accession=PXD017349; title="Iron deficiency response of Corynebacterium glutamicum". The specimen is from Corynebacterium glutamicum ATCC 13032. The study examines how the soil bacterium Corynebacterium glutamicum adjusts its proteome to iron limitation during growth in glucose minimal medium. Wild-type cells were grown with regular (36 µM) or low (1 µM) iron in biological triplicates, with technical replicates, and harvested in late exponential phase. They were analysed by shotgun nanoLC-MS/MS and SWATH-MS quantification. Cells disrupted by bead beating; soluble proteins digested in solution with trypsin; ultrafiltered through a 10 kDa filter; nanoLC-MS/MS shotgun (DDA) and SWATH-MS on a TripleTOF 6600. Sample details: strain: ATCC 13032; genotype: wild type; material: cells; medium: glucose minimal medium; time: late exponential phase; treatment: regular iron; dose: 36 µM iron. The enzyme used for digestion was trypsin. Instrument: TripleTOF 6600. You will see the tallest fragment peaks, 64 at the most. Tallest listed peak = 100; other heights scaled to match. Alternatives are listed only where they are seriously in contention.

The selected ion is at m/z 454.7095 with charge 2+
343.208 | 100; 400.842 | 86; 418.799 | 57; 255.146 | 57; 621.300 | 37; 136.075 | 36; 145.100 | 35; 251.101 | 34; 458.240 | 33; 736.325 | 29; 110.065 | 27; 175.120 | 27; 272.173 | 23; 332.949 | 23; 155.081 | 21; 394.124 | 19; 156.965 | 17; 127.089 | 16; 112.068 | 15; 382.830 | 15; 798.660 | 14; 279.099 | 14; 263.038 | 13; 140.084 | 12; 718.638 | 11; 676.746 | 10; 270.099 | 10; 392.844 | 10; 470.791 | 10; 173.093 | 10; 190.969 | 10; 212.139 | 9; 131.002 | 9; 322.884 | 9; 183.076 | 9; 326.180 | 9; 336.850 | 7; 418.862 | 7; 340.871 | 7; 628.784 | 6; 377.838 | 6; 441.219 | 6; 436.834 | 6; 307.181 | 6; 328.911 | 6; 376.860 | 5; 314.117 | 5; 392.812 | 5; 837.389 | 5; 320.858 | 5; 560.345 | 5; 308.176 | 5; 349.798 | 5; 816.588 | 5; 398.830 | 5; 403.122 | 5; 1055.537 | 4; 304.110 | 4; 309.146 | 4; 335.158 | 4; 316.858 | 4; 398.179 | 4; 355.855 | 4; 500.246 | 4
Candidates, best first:
#1 ATDYDAPR (confidence 0.99)
PTMs: none
Intensity explained: 45%
Backbone bonds with an ion: 7 of 7
Protein: DUF4193 domain-containing protein (Cgl1908, Q8NPA6)
Precursor neutral mass: 907.404 Da
Residues whose order the peaks leave open: none
Peak labels: y3 at 343.21, y2-NH3 at 255.15, y5 at 621.30, Imm-Y at 136.08, a2 at 145.10, y4 at 458.24, y6 at 736.33, y1 at 175.12, y2 at 272.17, b2-H2O at 155.08, DYD internal at 394.12, DY internal at 279.10, b2 at 173.09, y3-NH3 at 326.18, y4-NH3 at 441.22, y7 at 837.39